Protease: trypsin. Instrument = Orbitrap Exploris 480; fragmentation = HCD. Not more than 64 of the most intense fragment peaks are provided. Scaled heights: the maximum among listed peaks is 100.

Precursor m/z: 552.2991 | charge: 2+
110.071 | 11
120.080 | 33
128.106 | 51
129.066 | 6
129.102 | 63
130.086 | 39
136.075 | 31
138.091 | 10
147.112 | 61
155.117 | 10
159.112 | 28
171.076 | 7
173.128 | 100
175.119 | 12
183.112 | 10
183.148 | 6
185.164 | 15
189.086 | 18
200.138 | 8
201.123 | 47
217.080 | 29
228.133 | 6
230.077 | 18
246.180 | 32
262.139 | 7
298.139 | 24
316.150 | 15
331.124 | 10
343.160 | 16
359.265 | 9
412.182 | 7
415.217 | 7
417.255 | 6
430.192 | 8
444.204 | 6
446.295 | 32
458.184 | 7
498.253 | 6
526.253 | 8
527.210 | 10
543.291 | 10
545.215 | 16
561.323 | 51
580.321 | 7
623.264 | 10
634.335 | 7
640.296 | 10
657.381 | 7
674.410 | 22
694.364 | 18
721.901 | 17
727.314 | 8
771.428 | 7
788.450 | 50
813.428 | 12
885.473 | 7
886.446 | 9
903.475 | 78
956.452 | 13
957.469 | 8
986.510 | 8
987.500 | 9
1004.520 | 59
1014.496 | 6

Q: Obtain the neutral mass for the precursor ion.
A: It is 1102.584 Da, since (m/z − 1.00728) × 2 gives that value.

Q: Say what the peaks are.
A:
* 147.112 = y(1)
* 246.180 = y(2)
* 359.265 = y(3)
* 446.295 = y(4)
* 561.323 = y(5)
* 674.410 = y(6)
* 788.450 = y(7)
* 903.475 = y(8)
* 1004.520 = y(9)
* 201.123 = b(2)
* 316.150 = b(3)
* 430.192 = b(4)
* 129.102 = y(1)-H2O
* 130.086 = y(1)-NH3
* 657.381 = y(6)-NH3
* 771.428 = y(7)-NH3
* 886.446 = y(8)-NH3
* 986.510 = y(9)-H2O
* 987.500 = y(9)-NH3
* 183.112 = b(2)-H2O
* 298.139 = b(3)-H2O
* 412.182 = b(4)-H2O
* 526.253 = b(5)-NH3
* 640.296 = b(6)-H2O
* 173.128 = a(2)
* 543.291 = parent-H2O^2
* 189.086 = int. TD-CO
* 200.138 = int. NI-CO
* 217.080 = int. TD
* 228.133 = int. NI
* 230.077 = int. DN
* 331.124 = int. TDN
* 343.160 = int. DNI
* 415.217 = int. DSIV
* 458.184 = int. DNID

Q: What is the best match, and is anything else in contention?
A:
  VTDNIDSIVK (prob. 99%)

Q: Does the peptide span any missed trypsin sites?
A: No.